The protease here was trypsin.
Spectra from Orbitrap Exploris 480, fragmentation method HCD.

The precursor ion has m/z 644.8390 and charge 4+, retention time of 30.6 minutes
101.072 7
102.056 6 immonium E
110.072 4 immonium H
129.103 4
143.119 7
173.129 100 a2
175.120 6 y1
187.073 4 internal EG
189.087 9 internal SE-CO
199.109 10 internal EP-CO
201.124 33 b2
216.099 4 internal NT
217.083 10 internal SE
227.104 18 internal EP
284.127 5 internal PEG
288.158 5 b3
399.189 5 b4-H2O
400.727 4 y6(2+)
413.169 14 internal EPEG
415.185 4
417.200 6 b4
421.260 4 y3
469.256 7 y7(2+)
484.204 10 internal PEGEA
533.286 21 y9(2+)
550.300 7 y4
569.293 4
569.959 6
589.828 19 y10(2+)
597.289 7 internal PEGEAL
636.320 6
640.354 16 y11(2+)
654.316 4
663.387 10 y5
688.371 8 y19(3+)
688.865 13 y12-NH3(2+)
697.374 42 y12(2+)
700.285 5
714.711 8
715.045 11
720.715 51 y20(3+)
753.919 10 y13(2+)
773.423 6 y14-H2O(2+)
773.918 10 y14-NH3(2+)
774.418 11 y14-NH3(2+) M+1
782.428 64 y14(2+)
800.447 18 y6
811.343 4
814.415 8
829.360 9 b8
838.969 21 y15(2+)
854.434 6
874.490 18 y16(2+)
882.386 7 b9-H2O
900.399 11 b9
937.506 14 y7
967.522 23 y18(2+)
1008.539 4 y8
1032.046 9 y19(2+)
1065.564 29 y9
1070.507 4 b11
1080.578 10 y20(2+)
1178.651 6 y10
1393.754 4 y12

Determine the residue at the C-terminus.
Arginine, i.e. R.

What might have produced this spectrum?
TVSEPEGEALGINTIGAHHLEVFR - 0.99

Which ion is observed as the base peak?
m/z 173.129 = a2; the first 2 residues (TV), charge 1+, minus CO.

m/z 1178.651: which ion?
At m/z 1178.651 the ion is y10, which denotes the last 10 residues (IGAHHLEVFR), charge 1+.